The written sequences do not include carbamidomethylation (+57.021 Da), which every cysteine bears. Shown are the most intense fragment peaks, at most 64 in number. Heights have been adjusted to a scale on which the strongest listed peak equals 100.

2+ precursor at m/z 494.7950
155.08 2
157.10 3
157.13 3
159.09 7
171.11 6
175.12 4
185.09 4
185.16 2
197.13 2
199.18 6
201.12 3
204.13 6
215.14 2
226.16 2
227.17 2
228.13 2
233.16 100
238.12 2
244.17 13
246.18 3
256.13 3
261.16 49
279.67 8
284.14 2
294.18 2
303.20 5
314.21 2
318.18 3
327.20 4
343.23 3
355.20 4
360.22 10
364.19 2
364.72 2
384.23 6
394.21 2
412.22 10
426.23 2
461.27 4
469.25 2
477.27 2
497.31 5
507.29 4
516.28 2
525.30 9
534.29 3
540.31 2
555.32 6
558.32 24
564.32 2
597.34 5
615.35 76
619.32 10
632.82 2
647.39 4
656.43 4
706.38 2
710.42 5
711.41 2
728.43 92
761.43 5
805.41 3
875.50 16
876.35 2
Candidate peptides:
1) LFKPENLK (prob. 30%)
What each peak is: {"int KP": 226.16, "int NL": 228.13, "a2": 233.16, "b2": 261.16, "int KPE": 355.20, "y6++": 364.72, "b5-H2O": 597.34, "b5": 615.35, "y6-H2O": 710.42, "y6": 728.43, "y7": 875.50}

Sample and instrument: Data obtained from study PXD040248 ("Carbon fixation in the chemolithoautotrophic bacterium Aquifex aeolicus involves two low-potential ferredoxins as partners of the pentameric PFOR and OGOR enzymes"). Species sampled: Aquifex aeolicus. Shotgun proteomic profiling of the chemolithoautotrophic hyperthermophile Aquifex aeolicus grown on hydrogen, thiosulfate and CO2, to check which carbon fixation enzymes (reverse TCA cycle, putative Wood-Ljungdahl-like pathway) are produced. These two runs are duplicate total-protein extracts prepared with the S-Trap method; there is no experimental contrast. Sample conditions: strain: VF5; material: cells; medium: SME mineral medium with thiosulfate under H2/CO2; time: late exponential phase; extract: total protein extract (5% SDS), S-Trap digestion. Proteins were proteolysed with trypsin. Note that the data were acquired on Q Exactive with HCD fragmentation.